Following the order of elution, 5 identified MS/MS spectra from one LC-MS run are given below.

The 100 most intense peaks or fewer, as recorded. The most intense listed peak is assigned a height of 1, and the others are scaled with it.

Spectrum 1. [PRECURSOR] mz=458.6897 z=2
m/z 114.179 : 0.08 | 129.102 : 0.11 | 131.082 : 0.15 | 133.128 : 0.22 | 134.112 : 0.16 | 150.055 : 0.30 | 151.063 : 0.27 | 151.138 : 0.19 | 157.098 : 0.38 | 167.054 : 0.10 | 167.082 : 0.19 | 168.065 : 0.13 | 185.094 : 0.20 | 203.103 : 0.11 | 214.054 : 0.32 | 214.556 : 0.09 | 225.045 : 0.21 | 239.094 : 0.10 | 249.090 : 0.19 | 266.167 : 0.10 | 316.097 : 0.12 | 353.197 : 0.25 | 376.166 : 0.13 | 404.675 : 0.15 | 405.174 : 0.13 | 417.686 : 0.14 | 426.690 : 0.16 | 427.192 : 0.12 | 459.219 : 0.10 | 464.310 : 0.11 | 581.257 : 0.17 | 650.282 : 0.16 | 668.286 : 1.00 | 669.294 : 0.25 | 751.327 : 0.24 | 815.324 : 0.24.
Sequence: TM[+15.9949]SC[+125.0477]SDK[+4.0251]
Match confidence: 0.90
Annotation: 133.13 y1-18, 134.11 y1-17, 151.14 y1, 185.09 b2-64, 249.09 b2, 266.17 y2, 353.20 y3, 426.69 prec-64^2, 427.19 prec-64^2 M+1, 581.26 y4, 650.28 y5-18, 668.29 y5, 669.29 y5 M+1, 751.33 y6-64, 815.32 y6

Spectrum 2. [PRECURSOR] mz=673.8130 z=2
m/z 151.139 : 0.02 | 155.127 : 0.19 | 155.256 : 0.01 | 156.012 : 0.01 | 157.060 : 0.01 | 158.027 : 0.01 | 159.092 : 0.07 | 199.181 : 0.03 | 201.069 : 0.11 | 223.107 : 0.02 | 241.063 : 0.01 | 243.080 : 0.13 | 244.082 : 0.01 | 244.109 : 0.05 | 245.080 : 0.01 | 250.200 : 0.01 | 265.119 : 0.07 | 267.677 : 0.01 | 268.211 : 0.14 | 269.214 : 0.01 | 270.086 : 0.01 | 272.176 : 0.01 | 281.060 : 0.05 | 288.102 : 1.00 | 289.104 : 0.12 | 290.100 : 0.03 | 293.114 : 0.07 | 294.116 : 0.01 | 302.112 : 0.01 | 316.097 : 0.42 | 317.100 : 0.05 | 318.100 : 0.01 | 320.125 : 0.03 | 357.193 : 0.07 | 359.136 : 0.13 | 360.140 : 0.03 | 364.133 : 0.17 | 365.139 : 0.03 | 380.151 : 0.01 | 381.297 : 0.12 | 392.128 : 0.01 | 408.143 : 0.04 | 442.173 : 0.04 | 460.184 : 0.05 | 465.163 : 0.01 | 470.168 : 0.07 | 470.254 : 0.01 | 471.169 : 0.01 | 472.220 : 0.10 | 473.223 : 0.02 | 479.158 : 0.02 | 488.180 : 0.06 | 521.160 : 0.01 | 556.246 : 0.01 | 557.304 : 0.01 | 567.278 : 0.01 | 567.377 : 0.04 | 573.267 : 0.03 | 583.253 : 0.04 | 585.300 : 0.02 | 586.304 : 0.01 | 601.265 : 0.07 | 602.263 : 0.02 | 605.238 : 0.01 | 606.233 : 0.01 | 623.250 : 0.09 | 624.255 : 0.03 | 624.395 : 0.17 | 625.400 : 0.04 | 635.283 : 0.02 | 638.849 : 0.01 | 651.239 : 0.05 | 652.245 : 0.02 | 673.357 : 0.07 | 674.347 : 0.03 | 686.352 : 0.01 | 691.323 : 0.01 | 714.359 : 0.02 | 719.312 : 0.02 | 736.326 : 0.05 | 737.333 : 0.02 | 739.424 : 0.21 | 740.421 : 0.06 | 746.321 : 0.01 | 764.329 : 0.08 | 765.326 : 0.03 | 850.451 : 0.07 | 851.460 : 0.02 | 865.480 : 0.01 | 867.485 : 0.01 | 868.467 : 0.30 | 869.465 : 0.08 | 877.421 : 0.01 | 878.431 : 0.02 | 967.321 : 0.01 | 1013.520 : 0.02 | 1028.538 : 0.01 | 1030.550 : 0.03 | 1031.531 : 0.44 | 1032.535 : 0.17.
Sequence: SC[+125.0477]YEDGWLIK[+8.0142]
Match confidence: 0.90
Annotation: 155.13 y1, 159.09 imm W, 244.11 internal-GW, 245.08 internal-ED, 250.20 y2-18, 265.12 internal-YE-28, 268.21 y2, 269.21 y2 M+1, 288.10 a2, 289.10 a2 M+1, 293.11 internal-YE, 294.12 internal-YE M+1, 316.10 b2, 317.10 b2 M+1, 318.10 b2 M+2, 357.19 internal-GWL, 359.14 internal-DGW, 360.14 internal-DGW M+1, 364.13 internal-C[+125.0477]Y-28, 365.14 internal-C[+125.0477]Y-28 M+1, 381.30 y3, 392.13 internal-C[+125.0477]Y, 408.14 internal-YED, 465.16 internal-YEDG, 472.22 internal-DGWL, 473.22 internal-DGWL M+1, 479.16 b3, 488.18 internal-EDGW, 567.38 y4, 624.40 y5, 625.40 y5 M+1, 739.42 y6, 740.42 y6 M+1, 850.45 y7-18, 851.46 y7-18 M+1, 868.47 y7, 869.47 y7 M+1, 1013.52 y8-18, 1031.53 y8, 1032.54 y8 M+1

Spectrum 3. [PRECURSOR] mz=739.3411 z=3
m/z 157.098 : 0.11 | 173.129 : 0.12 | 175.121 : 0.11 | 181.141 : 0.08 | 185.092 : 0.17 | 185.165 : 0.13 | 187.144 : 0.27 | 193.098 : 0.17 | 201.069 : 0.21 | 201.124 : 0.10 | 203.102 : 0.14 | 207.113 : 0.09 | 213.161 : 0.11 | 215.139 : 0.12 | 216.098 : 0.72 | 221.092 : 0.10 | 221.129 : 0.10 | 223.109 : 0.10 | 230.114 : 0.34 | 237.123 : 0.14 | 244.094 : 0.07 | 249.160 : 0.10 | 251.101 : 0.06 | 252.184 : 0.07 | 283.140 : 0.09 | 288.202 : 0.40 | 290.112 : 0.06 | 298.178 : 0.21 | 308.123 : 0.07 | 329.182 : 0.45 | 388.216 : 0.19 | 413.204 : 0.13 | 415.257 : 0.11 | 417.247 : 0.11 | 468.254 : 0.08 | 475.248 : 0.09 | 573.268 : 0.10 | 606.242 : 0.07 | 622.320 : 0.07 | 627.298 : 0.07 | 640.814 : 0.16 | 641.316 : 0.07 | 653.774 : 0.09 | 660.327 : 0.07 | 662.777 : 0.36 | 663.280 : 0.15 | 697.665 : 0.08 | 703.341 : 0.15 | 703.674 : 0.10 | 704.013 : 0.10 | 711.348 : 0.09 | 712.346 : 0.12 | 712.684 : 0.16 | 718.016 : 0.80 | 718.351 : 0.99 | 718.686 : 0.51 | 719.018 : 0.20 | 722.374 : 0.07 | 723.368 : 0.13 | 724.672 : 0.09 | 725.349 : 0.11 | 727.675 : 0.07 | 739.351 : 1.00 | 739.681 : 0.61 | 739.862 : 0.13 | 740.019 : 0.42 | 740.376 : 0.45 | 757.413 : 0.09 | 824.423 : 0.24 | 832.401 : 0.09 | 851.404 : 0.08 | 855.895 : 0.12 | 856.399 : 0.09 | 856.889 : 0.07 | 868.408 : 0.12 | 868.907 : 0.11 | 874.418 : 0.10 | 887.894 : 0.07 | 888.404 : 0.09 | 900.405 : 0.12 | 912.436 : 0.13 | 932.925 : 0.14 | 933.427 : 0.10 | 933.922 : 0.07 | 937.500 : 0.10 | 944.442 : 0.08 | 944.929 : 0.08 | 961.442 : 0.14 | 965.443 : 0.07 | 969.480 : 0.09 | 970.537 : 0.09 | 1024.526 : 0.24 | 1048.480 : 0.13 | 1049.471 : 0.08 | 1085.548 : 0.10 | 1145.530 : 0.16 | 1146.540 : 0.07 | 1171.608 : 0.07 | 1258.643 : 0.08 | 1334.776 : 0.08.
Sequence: TTIVIC[+125.0477]C[+125.0477]SPSSYNESETK[+4.0251]
Match confidence: 0.90
Annotation: 185.09 b2-18, 203.10 b2, 252.18 y2, 298.18 b3-18, 415.26 b4, 468.25 y4, 573.27 y10^2, 711.35 y6, 874.42 y7, 961.44 y8, 1048.48 y9, 1145.53 y10, 1146.54 y10 M+1

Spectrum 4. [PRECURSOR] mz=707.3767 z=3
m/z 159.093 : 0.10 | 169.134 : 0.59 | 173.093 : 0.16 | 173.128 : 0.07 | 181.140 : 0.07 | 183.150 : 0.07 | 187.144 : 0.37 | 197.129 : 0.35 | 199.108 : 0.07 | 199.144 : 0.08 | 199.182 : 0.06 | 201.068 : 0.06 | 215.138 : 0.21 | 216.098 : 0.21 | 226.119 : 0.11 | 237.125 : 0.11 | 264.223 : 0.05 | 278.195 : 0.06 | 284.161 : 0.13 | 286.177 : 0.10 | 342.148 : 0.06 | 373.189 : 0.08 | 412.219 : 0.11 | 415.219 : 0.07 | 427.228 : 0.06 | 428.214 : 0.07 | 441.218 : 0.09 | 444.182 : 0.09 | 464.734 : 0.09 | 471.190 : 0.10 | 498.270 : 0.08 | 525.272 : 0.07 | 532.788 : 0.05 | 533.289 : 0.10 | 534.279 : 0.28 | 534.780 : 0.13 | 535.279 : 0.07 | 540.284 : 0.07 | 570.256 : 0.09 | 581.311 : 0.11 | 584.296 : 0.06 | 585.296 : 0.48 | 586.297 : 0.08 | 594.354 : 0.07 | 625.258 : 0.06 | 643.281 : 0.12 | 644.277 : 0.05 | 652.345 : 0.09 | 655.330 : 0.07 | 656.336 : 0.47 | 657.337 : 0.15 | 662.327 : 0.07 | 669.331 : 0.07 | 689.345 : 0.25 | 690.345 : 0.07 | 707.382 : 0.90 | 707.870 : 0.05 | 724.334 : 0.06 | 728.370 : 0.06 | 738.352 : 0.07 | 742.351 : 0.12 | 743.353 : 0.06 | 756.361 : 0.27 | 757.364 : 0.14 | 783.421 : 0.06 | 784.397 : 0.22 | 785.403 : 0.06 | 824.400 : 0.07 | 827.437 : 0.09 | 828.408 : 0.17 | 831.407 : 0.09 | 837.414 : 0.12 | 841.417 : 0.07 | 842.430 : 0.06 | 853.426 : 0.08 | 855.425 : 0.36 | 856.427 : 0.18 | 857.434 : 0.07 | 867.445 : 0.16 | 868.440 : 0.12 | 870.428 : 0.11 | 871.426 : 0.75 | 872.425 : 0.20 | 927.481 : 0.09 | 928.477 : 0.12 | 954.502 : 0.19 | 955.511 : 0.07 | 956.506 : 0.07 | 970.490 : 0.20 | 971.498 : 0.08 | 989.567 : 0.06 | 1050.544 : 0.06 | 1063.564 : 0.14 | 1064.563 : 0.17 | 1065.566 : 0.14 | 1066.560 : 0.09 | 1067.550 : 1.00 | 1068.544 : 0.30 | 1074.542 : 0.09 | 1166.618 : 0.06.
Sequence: TAIEC[+125.0477]LVVVPVSQASANQR[+10.0083]
Match confidence: 0.90
Annotation: 169.13 internal-VP-28, 173.09 b2, 197.13 internal-VP, 199.14 internal-VV, 216.10 internal-SQ, 284.16 internal-PVS, 286.18 b3, 342.15 internal-C[+125.0477]L, 412.22 internal-PVSQ, 415.22 b4, 427.23 y3, 441.22 internal-C[+125.0477]LV, 471.19 internal-IEC[+125.0477], 498.27 y4, 525.27 y10-18^2, 534.28 y10^2, 534.78 y10^2 M+1, 535.28 y10^2 M+2, 540.28 internal-C[+125.0477]LVV, 570.26 internal-EC[+125.0477]LV, 585.30 y5, 586.30 y5 M+1, 625.26 b5-18, 643.28 b5, 656.34 y6, 657.34 y6 M+1, 728.37 a6, 738.35 b6-18, 756.36 b6, 757.36 b6 M+1, 784.40 y7, 785.40 y7 M+1, 827.44 a7, 837.41 b7-18, 853.43 y8-18, 855.43 b7, 856.43 b7 M+1, 857.43 b7 M+2, 871.43 y8, 872.43 y8 M+1, 954.50 b8, 955.51 b8 M+1, 956.51 b8 M+2, 970.49 y9, 971.50 y9 M+1, 1067.55 y10, 1068.54 y10 M+1, 1166.62 y11

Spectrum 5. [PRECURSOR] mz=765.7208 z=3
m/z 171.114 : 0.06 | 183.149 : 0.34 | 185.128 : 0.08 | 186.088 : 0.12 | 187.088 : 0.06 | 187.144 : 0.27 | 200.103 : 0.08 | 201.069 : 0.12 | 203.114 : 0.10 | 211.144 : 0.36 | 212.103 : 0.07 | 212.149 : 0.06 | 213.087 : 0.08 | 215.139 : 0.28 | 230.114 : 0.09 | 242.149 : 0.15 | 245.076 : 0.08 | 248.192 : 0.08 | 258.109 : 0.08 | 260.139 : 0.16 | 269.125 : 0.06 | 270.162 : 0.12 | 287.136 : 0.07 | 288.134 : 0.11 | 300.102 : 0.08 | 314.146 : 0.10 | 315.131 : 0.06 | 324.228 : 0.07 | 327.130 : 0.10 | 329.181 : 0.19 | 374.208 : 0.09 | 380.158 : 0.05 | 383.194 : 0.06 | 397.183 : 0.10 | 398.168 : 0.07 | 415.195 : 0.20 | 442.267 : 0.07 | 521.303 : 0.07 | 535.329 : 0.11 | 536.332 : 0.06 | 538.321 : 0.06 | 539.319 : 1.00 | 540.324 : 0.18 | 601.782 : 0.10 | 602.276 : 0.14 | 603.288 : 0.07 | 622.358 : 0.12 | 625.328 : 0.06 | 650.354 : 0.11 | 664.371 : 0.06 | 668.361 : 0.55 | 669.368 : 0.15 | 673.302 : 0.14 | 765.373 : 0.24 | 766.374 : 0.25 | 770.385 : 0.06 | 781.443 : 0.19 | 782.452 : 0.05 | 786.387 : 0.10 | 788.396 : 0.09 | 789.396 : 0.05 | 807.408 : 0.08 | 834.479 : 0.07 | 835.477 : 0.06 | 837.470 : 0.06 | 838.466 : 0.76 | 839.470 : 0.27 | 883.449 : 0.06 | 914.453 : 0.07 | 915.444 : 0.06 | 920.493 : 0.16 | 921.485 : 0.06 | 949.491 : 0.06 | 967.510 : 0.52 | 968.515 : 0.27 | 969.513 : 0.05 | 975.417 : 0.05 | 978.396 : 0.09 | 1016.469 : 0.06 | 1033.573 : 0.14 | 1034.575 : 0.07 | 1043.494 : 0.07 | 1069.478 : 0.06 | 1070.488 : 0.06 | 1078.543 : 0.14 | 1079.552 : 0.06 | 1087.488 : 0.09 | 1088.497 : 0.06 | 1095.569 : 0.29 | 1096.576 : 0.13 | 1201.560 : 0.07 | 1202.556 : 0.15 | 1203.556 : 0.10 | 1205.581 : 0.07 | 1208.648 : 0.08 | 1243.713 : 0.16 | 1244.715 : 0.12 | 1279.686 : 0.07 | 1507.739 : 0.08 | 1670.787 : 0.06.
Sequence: GGAQTPLYC[+125.0477]ALQEGIEPLSGR[+10.0083]
Match confidence: 0.90
Annotation: 171.11 internal-GI, 183.15 internal-PL-28, 185.13 y1, 186.09 b3, 200.10 internal-AQ, 211.14 internal-PL, 212.10 internal-QT-18, 212.15 internal-PL M+1, 230.11 internal-QT, 242.15 y2, 258.11 internal-QE, 270.16 y5^2, 300.10 internal-C[+125.0477]A, 314.15 b4, 315.13 internal-QEG, 329.18 y3, 374.21 internal-PLY, 397.18 b5-18, 398.17 b5-17, 415.20 b5, 442.27 y4, 521.30 y5-18, 539.32 y5, 540.32 y5 M+1, 625.33 b7, 650.35 y6-18, 668.36 y6, 669.37 y6 M+1, 673.30 internal-PLYC[+125.0477]A, 770.39 b8-18, 781.44 y7, 782.45 y7 M+1, 786.39 internal-PLYC[+125.0477]AL, 788.40 b8, 789.40 b8 M+1, 838.47 y8, 839.47 y8 M+1, 883.45 y15-18^2, 949.49 y9-18, 967.51 y9, 968.52 y9 M+1, 969.51 y9 M+2, 1069.48 b10-18, 1070.49 b10-18 M+1, 1078.54 y10-17, 1079.55 y10-17 M+1, 1087.49 b10, 1088.50 b10 M+1, 1095.57 y10, 1096.58 y10 M+1, 1208.65 y11, 1279.69 y12, 1507.74 y13, 1670.79 y14

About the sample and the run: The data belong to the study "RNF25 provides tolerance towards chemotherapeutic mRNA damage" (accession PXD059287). The biological source of the sample is Homo sapiens. The study asks how cells tolerate RNA damage caused by the chemotherapeutic nucleoside analogue azacytidine, and identifies RNF25 as a resistance factor and GCN1/GCN2 as mediators of the integrated stress response. Triple-SILAC-labelled HAP1 cells of different genotypes (control AAVS, RNF25, GCN1 or GCN2 knockout) were treated with cytidine or azacytidine for 4 hours. Labels were pooled, and ubiquitylome (diGly) and phosphoproteome enrichments were analysed. Recorded for this sample: strain: HAP1; material: cells; dose: 5 µM; time: 4 hours; extract: diGly (ubiquitin remnant) peptide enrichment. Enzyme used for proteolysis: trypsin. Spectra were acquired by HCD fragmentation; the instrument was Q Exactive Plus.